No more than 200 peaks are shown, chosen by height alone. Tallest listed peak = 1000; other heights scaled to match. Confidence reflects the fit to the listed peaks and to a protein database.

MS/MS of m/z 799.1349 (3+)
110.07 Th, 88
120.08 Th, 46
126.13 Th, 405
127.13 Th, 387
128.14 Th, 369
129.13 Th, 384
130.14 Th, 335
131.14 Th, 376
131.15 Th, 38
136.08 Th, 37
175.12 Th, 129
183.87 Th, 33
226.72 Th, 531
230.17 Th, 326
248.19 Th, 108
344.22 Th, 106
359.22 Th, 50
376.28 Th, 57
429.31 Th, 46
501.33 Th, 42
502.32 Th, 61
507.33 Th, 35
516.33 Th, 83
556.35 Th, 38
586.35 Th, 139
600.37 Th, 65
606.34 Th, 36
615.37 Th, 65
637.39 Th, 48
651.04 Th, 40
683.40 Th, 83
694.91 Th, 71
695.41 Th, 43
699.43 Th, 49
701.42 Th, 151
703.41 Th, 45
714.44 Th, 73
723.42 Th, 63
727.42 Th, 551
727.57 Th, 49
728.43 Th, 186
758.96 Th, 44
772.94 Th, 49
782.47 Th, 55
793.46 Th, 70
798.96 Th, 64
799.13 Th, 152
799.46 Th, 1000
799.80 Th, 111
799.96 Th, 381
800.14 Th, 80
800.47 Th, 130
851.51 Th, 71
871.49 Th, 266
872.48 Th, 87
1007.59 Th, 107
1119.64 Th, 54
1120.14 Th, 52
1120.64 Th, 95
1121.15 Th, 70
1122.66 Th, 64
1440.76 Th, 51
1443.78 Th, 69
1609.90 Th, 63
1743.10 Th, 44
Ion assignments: [(110.07, "Imm-H"), (120.08, "Imm-F"), (126.13, "tag reporter"), (127.13, "tag reporter"), (128.14, "tag reporter"), (129.13, "tag reporter"), (130.14, "tag reporter"), (131.14, "tag reporter"), (131.15, "tag reporter"), (175.12, "y1"), (230.17, "cleaved tag"), (359.22, "b1"), (516.33, "b5^2"), (637.39, "b7^2"), (694.91, "b8^2"), (695.41, "b8^2 isotope"), (714.44, "y6"), (723.42, "b9^2"), (793.46, "parent-NH3^3"), (799.13, "parent^3"), (851.51, "y7"), (1007.59, "y9")]
Proposed peptides:
* [TMT6plex]-EAK[TMT6plex]PFIEDGVHAQNLIR [99%]
Modifications: a TMT 6/10/11-plex tag on the N-terminus and a TMT 6/10/11-plex tag on K3; Mass error: +16.8 ppm; Bonds covered: 8 of 16; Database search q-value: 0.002; Measured neutral mass: 2394.383 Da; Order not shown by the fragments: A2-F5, I6-E7, A12-I16
Likely co-fragmented peptide: [TMT6plex]-NLEIGDPEVQVR, 2+, precursor 799.46. Ions: y4 501.33, b3 586.35, b4 699.43, y6 727.42, b6 871.49

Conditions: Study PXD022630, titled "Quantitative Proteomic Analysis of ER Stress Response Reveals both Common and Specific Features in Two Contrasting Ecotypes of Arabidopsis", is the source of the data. Sample: Arabidopsis thaliana. Sample conditions: material: whole seedlings. Protease for the digest: trypsin. Note that the data were acquired on Q Exactive with HCD fragmentation.